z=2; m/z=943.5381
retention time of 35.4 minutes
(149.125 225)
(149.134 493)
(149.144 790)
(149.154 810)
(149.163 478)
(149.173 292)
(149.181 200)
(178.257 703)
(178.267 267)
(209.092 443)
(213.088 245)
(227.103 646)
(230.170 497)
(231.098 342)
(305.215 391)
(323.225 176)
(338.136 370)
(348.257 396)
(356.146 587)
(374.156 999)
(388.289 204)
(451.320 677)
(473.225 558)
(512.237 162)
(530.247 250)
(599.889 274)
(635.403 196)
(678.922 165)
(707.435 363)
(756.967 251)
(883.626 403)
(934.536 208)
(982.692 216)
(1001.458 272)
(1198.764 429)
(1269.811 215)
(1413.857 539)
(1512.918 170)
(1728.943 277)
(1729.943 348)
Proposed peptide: (+42.01)-TTEVGSASEVK(+304.21)K(+304.21) (0.99)
Chemical formula: C69[13C]14H142N16[15N]4O28 | Mass error: -2.0 ppm | Intensity explained: 52% | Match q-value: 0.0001 | Precursor neutral mass: 1885.062 Da
Peak assignments:
451.320 y1
883.626 y2
982.692 y3
1198.764 y5
1269.811 y6
635.403 y6 2+
678.922 y7 2+
1413.857 y8
707.435 y8 2+
1512.918 y9
756.967 y9 2+
374.156 b3
473.225 b4
530.247 b5
227.103 b2-H2O
356.146 b3-H2O
512.237 b5-H2O
934.536 parent-H2O 2+
213.088 int(TE-H2O)
231.098 int(TE)
305.215 intact tag

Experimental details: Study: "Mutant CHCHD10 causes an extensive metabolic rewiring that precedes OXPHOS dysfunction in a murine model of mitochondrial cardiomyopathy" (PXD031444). Species: Mus musculus. The sample: material: heart. The protease used was trypsin. Instrument and fragmentation method: Orbitrap Fusion Lumos, HCD.